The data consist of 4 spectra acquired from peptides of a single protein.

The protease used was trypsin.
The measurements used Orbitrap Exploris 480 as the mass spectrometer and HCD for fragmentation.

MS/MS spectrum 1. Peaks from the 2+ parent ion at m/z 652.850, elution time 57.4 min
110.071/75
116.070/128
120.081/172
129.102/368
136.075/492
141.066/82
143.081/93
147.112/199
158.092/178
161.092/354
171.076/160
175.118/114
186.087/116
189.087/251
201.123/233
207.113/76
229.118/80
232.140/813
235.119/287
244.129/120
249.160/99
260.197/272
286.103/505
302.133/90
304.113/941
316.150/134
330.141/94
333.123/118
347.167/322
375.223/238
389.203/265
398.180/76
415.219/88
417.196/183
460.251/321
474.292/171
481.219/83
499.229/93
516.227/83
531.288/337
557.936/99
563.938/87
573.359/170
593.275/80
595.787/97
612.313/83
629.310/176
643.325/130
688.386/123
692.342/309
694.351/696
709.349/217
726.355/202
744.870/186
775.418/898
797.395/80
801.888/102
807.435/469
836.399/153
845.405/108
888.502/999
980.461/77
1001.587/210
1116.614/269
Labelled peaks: 147.112 = y1 +K; 260.197 = y2 +L; 375.223 = y3 +D; 474.292 = y4 +V; 573.359 = y5 +V; 688.386 = y6 +D; 775.418 = y7 +S; 888.502 = y8 +L; 1001.587 = y9 +I; 1116.614 = y10 +N[Deamidated]; 189.087 = b2 +TS; 304.113 = b3 +N[Deamidated]; 417.196 = b4 +I; 129.102 = y1-H2O; 171.076 = b2-H2O; 286.103 = b3-H2O; 161.092 = a2; 389.203 = a4; 302.133 = int(SDV); 316.150 = int(SN[Deamidated]I); 415.219 = int(LSDV)
Top hit: TSN[Deamidated]ILSDVVDLK (0.99)

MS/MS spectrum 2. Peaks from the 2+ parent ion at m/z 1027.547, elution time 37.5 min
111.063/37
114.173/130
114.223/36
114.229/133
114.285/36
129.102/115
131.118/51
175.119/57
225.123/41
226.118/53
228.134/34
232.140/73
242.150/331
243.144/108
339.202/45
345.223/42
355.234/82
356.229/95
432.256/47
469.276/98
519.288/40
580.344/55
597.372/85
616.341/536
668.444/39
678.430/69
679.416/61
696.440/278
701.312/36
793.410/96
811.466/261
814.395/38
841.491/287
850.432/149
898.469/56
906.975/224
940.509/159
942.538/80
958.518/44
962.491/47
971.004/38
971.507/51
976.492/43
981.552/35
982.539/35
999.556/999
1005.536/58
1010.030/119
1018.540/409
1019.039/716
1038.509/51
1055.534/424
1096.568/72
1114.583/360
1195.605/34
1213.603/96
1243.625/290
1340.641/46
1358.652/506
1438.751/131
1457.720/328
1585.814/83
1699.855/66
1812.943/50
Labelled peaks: 175.119 = y1 +R; 232.140 = y2 +G; 345.223 = y3 +L; 432.256 = y4 +S; 519.288 = y5 +S; 616.341 = y6 +P; 841.491 = y8 +PK; 942.538 = y9 +T; 999.556 = y10 +G; 1114.583 = y11 +N[Deamidated]; 1243.625 = y12 +E; 1358.652 = y13 +D; 1457.720 = y14 +V; 1585.814 = y15 +K; 793.410 = y15^2; 1699.855 = y16 +N; 850.432 = y16^2; 1812.943 = y17 +L; 906.975 = y17^2; 971.004 = y18^2 +Q; 242.150 = b2 +LQ; 355.234 = b3 +L; 469.276 = b4 +N; 597.372 = b5 +K; 696.440 = b6 +V; 811.466 = b7 +D; 940.509 = b8 +E; 1055.534 = b9 +N[Deamidated]; 1213.603 = b11 +GT; 1438.751 = b13 +PK; 981.552 = y10-H2O; 1096.568 = y11-H2O; 1340.641 = y13-H2O; 898.469 = y17-NH3^2; 962.491 = y18-NH3^2; 225.123 = b2-NH3; 580.344 = b5-NH3; 678.430 = b6-H2O; 679.416 = b6-NH3; 1038.509 = b9-NH3; 668.444 = a6; 1018.540 = parent-H2O^2; 1019.039 = parent-NH3^2; 228.134 = int(LN); 243.144 = int(NK); 356.229 = int(LNK); 971.507 = y18^2+i
Top hit: LQLNKVDEN[Deamidated]GTPKPSSLGR (0.99)

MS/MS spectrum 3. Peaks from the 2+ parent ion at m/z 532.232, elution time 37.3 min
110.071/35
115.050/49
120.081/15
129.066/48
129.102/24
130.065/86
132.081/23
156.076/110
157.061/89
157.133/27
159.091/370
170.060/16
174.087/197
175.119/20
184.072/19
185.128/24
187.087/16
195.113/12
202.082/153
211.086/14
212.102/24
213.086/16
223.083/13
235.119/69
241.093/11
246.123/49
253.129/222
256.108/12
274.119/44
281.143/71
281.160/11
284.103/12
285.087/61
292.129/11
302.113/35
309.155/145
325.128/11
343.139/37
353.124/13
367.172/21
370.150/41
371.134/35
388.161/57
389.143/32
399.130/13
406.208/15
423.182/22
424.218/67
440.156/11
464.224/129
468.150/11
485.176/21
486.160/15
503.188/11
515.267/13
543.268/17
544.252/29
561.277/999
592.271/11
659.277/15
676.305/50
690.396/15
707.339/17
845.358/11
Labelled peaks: 156.076 = y1 +H; 253.129 = y2 +P; 367.172 = y3 +N; 464.224 = y4 +P; 561.277 = y5 +P; 281.143 = y5^2; 676.305 = y6 +D; 202.082 = b2 +NS; 388.161 = b3 +W; 503.188 = b4 +D; 235.119 = y2-H2O; 544.252 = y5-NH3; 659.277 = y6-NH3; 845.358 = y7-NH3; 423.182 = y7-NH3^2; 184.072 = b2-H2O; 370.150 = b3-H2O; 371.134 = b3-NH3; 485.176 = b4-H2O; 486.160 = b4-NH3; 174.087 = a2; 195.113 = int(PP); 212.102 = int(PN); 213.086 = int(DP); 246.123 = int(SW-CO); 256.108 = int(SW-H2O); 274.119 = int(SW); 302.113 = int(WD); 309.155 = int(PPN); 389.143 = int(SWD); 406.208 = int(PPNP); 110.071 = H immonium; 159.091 = W immonium
Top hit: NSWDPPNPH (0.99)

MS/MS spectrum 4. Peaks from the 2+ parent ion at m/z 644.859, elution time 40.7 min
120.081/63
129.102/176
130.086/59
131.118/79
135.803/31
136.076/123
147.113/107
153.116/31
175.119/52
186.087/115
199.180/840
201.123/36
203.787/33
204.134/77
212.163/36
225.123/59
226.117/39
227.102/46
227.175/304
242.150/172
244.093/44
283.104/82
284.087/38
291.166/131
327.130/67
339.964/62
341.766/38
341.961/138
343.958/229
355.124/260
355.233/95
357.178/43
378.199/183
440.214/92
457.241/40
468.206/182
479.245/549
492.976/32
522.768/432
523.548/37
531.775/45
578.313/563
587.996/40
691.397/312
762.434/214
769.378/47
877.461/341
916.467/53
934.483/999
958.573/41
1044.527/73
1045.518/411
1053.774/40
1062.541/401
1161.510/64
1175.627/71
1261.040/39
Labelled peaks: 147.113 = y1 +K; 204.134 = y2 +G; 291.166 = y3 +S; 378.199 = y4 +S; 479.245 = y5 +T; 578.313 = y6 +V; 691.397 = y7 +I; 762.434 = y8 +A; 877.461 = y9 +D; 934.483 = y10 +G; 1062.541 = y11 +Q; 531.775 = y11^2; 1175.627 = y12 +L; 227.175 = b2 +IL; 355.233 = b3 +Q; 129.102 = y1-H2O; 130.086 = y1-NH3; 916.467 = y10-H2O; 1044.527 = y11-H2O; 1045.518 = y11-NH3; 522.768 = y11-H2O^2; 199.180 = a2; 186.087 = int(QG); 201.123 = int(VT); 242.150 = int(LQ); 244.093 = int(GDA); 357.178 = int(GDAI)
Top hit: ILQGDAIVTSSGK (0.99)

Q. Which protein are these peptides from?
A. Lectin (LE1, P05046, Glycine max).

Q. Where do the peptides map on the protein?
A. ILQGDAIVTSSGK (51-63), LQLNKVDENGTPKPSSLGR (64-82), NSWDPPNPH (162-170), TSNILSDVVDLK (218-229).

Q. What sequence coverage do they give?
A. 53 of 285 residues; coverage 19%.